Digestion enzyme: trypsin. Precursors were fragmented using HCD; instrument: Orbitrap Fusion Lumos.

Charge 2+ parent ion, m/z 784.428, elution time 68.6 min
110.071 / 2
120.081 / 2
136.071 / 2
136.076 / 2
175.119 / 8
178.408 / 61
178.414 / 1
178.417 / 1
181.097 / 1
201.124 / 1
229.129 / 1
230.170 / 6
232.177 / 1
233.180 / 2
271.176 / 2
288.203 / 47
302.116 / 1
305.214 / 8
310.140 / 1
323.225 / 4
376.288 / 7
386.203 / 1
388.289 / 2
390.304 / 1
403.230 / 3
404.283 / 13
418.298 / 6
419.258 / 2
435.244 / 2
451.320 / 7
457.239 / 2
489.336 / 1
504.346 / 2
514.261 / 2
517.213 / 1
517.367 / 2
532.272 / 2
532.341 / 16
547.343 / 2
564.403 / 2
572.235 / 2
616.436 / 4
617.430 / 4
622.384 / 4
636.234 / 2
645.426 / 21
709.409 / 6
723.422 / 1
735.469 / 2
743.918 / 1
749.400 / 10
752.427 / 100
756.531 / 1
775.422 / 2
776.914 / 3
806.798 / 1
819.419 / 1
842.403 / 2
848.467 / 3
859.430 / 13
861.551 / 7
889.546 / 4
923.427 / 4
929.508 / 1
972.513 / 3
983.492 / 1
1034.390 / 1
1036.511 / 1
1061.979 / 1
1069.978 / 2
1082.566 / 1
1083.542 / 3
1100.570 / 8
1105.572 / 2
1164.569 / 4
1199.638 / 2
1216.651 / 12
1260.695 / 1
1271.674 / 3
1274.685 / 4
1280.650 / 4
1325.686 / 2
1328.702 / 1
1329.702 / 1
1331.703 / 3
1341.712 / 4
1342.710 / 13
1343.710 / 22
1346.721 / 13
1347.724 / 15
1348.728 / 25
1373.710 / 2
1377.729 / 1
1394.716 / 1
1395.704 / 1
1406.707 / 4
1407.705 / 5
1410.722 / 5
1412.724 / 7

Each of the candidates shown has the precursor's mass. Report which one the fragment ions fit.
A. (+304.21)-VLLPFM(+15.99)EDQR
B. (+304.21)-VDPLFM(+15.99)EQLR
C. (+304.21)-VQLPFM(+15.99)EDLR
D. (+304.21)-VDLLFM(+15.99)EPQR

C, i.e. (+304.21)-VQLPFM(+15.99)EDLR. The matched b and y ions number 4 for A, 5 for B, 12 for C and 3 for D.

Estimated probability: 99%
Matched peaks: 175.12 = y1, 288.20 = y2, 403.23 = y3, 532.27 = y4, 923.43 = y7, 1036.51 = y8, 1164.57 = y9, 404.28 = b1, 532.34 = b2, 645.43 = b3, 889.55 = b5, 1280.65 = b8, 271.18 = y2-NH3, 386.20 = y3-NH3, 514.26 = y4-H2O, 859.43 = y7-CH4SO, 972.51 = y8-CH4SO, 1100.57 = y9-CH4SO, 1216.65 = b8-CH4SO, 376.29 = a1, 504.35 = a2, 617.43 = a3, 861.55 = a5, 752.43 = precursor-CH4SO++, 775.42 = precursor-H2O++, 636.23 = internal-PFM(+15.99)ED, 120.08 = F immonium, 305.21 = whole tag